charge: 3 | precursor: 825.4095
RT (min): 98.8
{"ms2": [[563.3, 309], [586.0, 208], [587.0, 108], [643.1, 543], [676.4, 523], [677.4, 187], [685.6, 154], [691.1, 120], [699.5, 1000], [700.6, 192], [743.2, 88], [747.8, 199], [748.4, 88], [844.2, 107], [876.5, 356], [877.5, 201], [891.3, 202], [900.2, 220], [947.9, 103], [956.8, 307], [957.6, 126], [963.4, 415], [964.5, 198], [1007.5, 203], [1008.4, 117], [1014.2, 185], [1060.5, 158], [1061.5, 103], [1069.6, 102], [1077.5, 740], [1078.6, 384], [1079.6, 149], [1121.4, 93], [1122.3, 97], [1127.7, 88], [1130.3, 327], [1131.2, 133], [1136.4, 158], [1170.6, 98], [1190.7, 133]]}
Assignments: 563.3 is y_5, 876.5 is y_8, 963.4 is y_9, 1077.5 is y_10, 1190.7 is y_11, 1130.3 is y_20 2+, 1007.5 is b_9, 1170.6 is b_10, 586.0 is b_10 2+, 643.1 is b_11 2+, 699.5 is b_12 2+, 900.2 is b_16 2+, 1014.2 is b_18 2+, 1060.5 is y_10-NH3, 1069.6 is b_19-H2O 2+, 676.4 is y_6 or b_18 3+, 956.8 is b_17 2+ or y_17 2+, 877.5 is y_8 M+1, 964.5 is y_9 M+1, 1008.4 is b_9 M+1, 1061.5 is y_10-NH3 M+1
Sequence: SKPLHDESIYNLNSSLLDEDGK 0.99
Monoisotopic mass: 2473.1973 Da
Share of listed intensity explained: 70%
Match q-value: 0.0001
Source protein: Signale peptide (B9G79_06280, A0A1Z3N714)
Precursor neutral mass: 2473.207 Da
Residues the ladder does not order: S1-K2, P3-I9, S15-L16, E19-K22

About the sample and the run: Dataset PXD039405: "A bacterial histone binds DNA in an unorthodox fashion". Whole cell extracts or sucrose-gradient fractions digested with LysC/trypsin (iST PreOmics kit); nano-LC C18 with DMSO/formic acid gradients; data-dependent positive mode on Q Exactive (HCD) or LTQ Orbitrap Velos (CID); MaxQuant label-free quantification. Sample conditions: organism: Bdellovibrio bacteriovorus; material: cells; extract: sucrose gradient top fraction (soluble cytosolic proteins); method: LTQ Orbitrap Velos, CID, 120 min stepped gradient. The peptides result from digestion with trypsin. Fragmentation mode: CID. Low-resolution MS/MS; allow 0.5 m/z on fragment masses.